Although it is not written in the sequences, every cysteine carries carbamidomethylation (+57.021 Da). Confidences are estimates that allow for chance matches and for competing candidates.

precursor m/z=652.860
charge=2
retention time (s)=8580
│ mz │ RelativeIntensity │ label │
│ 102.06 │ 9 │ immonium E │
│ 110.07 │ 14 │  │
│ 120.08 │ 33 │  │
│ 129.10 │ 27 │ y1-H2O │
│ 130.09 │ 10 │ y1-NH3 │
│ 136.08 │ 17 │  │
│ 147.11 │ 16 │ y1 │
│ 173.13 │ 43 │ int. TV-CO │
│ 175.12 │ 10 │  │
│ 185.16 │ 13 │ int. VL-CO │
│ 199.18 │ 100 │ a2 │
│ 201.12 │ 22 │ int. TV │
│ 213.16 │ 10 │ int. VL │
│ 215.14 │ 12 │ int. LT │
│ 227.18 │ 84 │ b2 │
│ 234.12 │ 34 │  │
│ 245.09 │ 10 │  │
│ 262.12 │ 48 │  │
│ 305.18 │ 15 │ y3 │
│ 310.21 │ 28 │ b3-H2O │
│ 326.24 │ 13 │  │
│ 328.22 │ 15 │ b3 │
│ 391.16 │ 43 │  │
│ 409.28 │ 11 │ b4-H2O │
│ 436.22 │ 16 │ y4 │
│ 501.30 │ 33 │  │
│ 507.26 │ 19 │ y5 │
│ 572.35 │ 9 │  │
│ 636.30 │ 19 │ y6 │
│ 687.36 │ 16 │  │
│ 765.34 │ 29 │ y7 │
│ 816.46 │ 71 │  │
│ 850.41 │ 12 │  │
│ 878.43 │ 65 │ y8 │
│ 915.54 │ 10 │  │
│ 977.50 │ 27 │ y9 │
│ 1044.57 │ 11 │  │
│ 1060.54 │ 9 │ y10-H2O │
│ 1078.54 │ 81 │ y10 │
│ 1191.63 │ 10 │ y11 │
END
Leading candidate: ILTVLEEAMGTK
How sure: firm, 99%
Lower-ranked matches: none close
Mods: none
Molecular formula: C57H101N13O19S
Matched intensity: 64%
Cleavages seen: 10 of 11
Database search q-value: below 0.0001
From protein: Ethanolamine-phosphate phospho-lyase (ETNPPL, Q8TBG4)
Taxon: Homo sapiens

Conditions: The sample derives from Homo sapiens. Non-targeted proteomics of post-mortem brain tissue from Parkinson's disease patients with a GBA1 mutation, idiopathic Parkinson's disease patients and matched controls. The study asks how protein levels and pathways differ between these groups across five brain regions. Recorded for this sample: material: brain tissue; clinical group: idiopathic Parkinson's disease. Proteolysis: trypsin. Fragment spectra were generated by HCD and measured on Q Exactive HF.